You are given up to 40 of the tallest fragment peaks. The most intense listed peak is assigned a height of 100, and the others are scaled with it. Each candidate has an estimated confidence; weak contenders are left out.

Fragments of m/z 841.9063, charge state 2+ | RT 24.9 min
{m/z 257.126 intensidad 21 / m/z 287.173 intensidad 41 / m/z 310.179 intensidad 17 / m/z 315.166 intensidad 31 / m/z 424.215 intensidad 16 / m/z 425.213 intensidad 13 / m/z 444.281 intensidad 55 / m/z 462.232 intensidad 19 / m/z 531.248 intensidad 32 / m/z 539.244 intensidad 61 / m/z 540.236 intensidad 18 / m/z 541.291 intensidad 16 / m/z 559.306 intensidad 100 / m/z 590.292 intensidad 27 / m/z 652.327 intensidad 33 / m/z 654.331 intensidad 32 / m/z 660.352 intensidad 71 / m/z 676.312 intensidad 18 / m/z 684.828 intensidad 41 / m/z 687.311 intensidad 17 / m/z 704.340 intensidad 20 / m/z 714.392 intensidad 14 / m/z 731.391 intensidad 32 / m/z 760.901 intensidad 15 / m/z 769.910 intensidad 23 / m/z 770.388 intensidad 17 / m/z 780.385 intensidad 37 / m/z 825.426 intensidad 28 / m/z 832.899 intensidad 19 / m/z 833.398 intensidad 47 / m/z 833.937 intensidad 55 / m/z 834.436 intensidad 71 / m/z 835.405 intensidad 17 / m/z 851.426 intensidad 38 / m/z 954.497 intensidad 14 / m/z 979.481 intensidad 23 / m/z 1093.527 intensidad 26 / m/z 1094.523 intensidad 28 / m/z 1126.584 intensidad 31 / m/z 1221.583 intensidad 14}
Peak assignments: 310.179 -> y2 +YK, 424.215 -> y3 +N, 539.244 -> y4 +D, 652.327 -> y5 +I, 780.385 -> y6 +Q, 851.426 -> y7 +A, 979.481 -> y8 +Q, 1093.527 -> y9 +N, 1221.583 -> y10 +Q, 684.828 -> y11^2 +F, 315.166 -> b4, 462.232 -> b5 +F, 590.292 -> b6 +Q, 704.340 -> b7 +N, 676.312 -> y11-NH3^2, 687.311 -> b7-NH3, 287.173 -> a4, 832.899 -> p-H2O^2, 833.398 -> p-NH3^2, 1094.523 -> y9 M+1
Potential peptides:
1. TGGVFQNQAQIDNYK, confident, 99%
Mods: none; Elemental formula: C73H111N21O25; Error: -4.7 ppm; Matched intensity: 46%; Precursor neutral mass: 1681.798 Da

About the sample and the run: Sample from Flavobacterium sp. F52. Recorded for this sample: strain: DSM2064 (UW101); material: whole cells; medium: minimal A medium with xyloglucan. Proteins were digested with trypsin. Acquisition instrument: Orbitrap Fusion.